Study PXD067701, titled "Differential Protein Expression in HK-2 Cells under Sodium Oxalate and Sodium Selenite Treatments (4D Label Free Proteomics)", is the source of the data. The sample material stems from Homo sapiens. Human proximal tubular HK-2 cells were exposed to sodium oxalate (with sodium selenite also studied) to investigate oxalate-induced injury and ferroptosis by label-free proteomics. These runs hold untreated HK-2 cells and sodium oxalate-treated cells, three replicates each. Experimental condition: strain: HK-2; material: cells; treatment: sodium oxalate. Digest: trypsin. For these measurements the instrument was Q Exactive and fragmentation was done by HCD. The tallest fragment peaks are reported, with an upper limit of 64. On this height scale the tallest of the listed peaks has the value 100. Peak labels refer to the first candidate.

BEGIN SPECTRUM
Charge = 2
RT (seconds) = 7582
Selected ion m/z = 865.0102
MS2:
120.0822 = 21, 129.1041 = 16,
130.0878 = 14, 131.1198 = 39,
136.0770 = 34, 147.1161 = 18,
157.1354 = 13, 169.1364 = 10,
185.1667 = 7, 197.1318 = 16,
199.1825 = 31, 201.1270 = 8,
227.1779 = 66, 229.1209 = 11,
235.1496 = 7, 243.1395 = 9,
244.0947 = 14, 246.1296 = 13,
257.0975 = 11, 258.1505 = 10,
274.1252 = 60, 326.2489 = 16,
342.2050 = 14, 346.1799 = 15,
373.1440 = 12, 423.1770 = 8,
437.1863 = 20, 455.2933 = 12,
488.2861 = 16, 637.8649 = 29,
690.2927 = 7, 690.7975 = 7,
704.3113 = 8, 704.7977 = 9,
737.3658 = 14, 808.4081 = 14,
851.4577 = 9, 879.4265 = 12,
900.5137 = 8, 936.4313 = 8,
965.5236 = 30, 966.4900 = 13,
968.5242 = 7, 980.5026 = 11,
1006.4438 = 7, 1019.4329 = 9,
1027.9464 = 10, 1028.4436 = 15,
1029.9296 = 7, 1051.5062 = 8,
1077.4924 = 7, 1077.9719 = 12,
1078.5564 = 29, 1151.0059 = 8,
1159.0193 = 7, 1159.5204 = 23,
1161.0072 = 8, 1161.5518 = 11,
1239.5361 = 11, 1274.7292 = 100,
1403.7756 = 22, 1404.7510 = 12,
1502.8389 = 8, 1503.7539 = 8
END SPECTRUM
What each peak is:
488.2861,y4
965.5236,y8
1274.7292,y11 +PVI
637.8649,y11²⁺
1403.7756,y12 +E
1502.8389,y13 +V
227.1779,b2 +LL
326.2489,b3 +V
455.2933,b4 +E
199.1825,a2
342.2050,internal LVE
136.0770,imm Y
Sequences that fit: {"LLVEPVINSYLLAER": 0.85}
Modifications: none
Chemical formula: C80H133N19O23
Precursor error: +13.7 ppm
Explained intensity: 36%
Backbone bonds with an ion: 5 of 14
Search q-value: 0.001
From protein: Protein-glutamine gamma-glutamyltransferase 2 (TGM2, P21980)
Protein positions: 566-580
Organism: Homo sapiens
Specificity: one end was not made by the enzyme
Order not fixed by the main ion series: P5-I7, N8-L11, L12-R15